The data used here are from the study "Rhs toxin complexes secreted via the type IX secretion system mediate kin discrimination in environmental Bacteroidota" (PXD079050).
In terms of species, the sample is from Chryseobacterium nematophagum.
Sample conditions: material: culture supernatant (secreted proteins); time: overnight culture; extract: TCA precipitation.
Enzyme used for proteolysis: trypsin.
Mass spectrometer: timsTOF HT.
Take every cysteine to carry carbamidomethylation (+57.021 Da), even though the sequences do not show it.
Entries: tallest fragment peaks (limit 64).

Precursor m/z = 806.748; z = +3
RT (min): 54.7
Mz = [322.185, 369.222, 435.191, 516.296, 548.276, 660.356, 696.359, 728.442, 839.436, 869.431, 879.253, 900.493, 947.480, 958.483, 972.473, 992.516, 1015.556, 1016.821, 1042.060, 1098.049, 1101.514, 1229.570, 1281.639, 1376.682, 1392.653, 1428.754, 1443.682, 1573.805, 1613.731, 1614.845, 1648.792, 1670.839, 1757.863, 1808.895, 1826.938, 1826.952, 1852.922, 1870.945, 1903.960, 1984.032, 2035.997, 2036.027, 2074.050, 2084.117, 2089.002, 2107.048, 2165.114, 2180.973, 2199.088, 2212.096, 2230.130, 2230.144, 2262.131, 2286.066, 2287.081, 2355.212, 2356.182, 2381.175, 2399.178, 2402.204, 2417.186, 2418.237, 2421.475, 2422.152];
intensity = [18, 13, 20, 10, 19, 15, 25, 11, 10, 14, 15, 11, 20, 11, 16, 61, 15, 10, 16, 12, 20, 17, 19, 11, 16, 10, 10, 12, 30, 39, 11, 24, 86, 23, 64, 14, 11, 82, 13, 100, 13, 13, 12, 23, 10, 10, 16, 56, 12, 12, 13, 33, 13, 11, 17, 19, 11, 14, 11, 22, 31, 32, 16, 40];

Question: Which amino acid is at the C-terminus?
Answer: Lysine, symbol K.

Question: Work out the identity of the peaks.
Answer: 435.191 b4; 548.276 b5; 696.359 y5; 958.483 b9-NH3; 972.473 y7; 992.516 y16++; 1042.060 y17++; 1101.514 y8; 1229.570 y9; 1428.754 b13-H2O; 1443.682 y11; 1670.839 y13; 1757.863 y14; 1852.922 y15-H2O; 1870.945 y15; 1984.032 y16; 2212.096 y18-H2O; 2230.130 y18

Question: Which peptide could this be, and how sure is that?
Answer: TSM[Oxidation]VLLSLNTLQEFEEYKEK (prob. 99%)

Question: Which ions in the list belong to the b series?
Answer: b4 and b5.

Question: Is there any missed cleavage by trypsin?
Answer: Cleavage did not occur after K18; the total is 1.

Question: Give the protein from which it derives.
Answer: Immunity MXAN-0049 protein domain-containing protein (D1632_00150, A0A3M7LGF3), residues 144 to 163 (other genes whose proteins hold it: 2).